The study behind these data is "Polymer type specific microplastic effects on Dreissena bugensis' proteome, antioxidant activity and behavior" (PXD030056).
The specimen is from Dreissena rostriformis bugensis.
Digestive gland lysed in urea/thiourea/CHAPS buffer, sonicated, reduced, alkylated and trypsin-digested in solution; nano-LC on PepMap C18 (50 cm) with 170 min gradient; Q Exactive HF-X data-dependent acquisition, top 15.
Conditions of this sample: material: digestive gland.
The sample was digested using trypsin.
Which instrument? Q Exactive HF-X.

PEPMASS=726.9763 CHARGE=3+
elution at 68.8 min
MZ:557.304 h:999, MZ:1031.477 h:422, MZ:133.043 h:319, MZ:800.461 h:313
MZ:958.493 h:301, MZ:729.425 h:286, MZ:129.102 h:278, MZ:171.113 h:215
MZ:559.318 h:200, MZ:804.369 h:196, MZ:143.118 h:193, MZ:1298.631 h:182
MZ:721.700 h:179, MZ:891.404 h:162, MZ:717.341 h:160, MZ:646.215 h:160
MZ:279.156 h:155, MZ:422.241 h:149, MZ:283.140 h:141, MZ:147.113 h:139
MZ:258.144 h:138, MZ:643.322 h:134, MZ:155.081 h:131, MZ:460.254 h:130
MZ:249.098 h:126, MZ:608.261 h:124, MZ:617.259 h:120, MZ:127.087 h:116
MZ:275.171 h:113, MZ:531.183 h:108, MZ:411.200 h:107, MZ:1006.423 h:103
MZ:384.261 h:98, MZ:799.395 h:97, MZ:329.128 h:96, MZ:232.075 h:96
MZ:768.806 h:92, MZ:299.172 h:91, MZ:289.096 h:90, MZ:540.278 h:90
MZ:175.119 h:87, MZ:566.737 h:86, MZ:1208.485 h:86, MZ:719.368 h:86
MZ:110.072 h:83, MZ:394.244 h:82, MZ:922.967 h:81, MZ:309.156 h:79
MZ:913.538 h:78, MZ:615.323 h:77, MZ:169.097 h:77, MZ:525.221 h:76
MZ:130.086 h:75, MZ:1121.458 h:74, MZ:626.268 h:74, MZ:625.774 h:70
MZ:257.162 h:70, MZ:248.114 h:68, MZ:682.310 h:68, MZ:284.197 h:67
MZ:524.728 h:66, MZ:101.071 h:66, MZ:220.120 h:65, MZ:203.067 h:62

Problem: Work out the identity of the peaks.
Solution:
- 147.11: y1
- 275.17: y2
- 460.25: y4
- 557.30: y5
- 279.16: y5^2
- 717.34: y6
- 804.37: y7
- 891.40: y8
- 1006.42: y9
- 1121.46: y10
- 1208.49: y11
- 768.81: y14^2
- 171.11: b2
- 284.20: b3
- 643.32: b7
- 129.10: y1-18
- 130.09: y1-17
- 257.16: y2-18
- 258.14: y2-17
- 540.28: y5-17
- 394.24: b5-18
- 143.12: a2
- 283.14: internal-PGQ
- 289.10: internal-GAC[Carbamidomethyl]
- 329.13: internal-C[Carbamidomethyl]AP
- 411.20: internal-PGQQ
- 646.22: internal-PAC[Carbamidomethyl]SDD
- 101.07: imm. Q
- 133.04: imm. C(cam)

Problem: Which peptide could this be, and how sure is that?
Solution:
* GLLGAC[Carbamidomethyl]APAC[Carbamidomethyl]SDDSSC[Carbamidomethyl]PGQQK (confidence 99%)

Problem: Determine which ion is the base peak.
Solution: Identity of m/z 557.304: y5 - the last 5 residues (PGQQK), charge 1+.